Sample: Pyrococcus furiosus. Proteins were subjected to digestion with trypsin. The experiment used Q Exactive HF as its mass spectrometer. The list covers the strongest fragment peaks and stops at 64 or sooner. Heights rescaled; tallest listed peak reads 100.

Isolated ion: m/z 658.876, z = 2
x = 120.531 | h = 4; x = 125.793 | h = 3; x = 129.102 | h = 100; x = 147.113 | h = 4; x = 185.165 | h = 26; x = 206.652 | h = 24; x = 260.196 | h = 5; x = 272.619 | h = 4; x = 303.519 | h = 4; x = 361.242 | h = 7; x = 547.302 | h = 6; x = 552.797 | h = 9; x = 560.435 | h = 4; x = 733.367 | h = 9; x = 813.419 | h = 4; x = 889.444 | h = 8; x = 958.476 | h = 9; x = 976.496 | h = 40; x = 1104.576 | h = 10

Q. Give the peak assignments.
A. 147.113 y1 +K, 260.196 y2 +L, 361.242 y3 +T, 547.302 y5 +GE, 733.367 y7 +GE, 889.444 y9 +GV, 976.496 y10 +S, 1104.576 y11 +K, 552.797 y11^2, 129.102 y1-H2O, 958.476 y10-H2O, 185.165 a2

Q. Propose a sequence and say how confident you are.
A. VLKSGVGEGETLK
Probability: 0.99

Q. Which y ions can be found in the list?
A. y1, y2, y3, y5, y7, y9, y10 and y11.

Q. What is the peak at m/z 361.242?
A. At m/z 361.242 the ion is y3, which denotes the last 3 residues (TLK), charge 1+.

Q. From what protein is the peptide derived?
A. S-layer protein (PFDSM3638_07005, A0A5C0XQN4), residues 259 to 271.

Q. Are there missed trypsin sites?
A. 1 left uncut: after K3.